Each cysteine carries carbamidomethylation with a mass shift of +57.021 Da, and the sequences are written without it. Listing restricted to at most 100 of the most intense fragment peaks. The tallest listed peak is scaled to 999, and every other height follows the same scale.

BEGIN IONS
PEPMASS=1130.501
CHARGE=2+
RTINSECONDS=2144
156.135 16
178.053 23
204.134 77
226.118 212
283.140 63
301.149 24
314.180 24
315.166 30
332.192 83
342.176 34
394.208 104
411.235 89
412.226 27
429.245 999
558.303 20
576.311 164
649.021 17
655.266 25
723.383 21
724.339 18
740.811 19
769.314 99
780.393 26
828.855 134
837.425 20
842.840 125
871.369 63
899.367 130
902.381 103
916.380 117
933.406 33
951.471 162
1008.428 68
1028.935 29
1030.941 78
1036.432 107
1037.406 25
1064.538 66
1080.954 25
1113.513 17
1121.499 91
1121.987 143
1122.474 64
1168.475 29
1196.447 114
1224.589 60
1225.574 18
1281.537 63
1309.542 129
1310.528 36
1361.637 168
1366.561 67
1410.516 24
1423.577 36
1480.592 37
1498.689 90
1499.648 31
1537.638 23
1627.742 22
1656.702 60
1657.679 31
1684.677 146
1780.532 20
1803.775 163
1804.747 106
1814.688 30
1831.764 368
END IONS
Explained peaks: y2 = 204.134, internal PQ = 226.118, internal PQG = 283.140, y3-H2O = 314.180, y3-NH3 = 315.166, y3 = 332.192, y4-H2O = 411.235, y4-NH3 = 412.226, y4 = 429.245, y5 = 576.311, b11^2+ = 655.266, y6 = 723.383, b14^2+ = 740.811, b15^2+ = 769.314, y7 = 780.393, y8 = 837.425, b16^2+ = 842.840, a8 = 871.369, b8 = 899.367, b17^2+ = 916.380, y10 = 951.471, a9 = 1008.428, b19^2+ = 1028.935, b9 = 1036.432, y11 = 1064.538, y20^2+ = 1080.954, precursor-H2O^2+ = 1121.499, precursor-NH3^2+ = 1121.987, b10 = 1196.447, y12 = 1224.589, a11 = 1281.537, b11 = 1309.542, y13 = 1361.637, b12 = 1366.561, b13 = 1423.577, b14 = 1480.592, y14 = 1498.689, b15 = 1537.638, y15 = 1627.742, a16 = 1656.702, b16 = 1684.677, a17 = 1803.775, b17 = 1831.764
Hits:
* VTGCNTEHHCIGGGGFFPQGK, probability 0.99
Elemental formula: C96H142N30O30S2 | Intensity explained: 82% | Stretches of unproven order: T2-T6, G20-K21

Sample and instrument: The sample: organism: human gut metagenome; material: feces; clinical group: healthy; extract: protein fraction from sequential DNA/RNA/protein extraction, in-gel tryptic digest. For digestion, trypsin was used. Spectra from Q Exactive HF.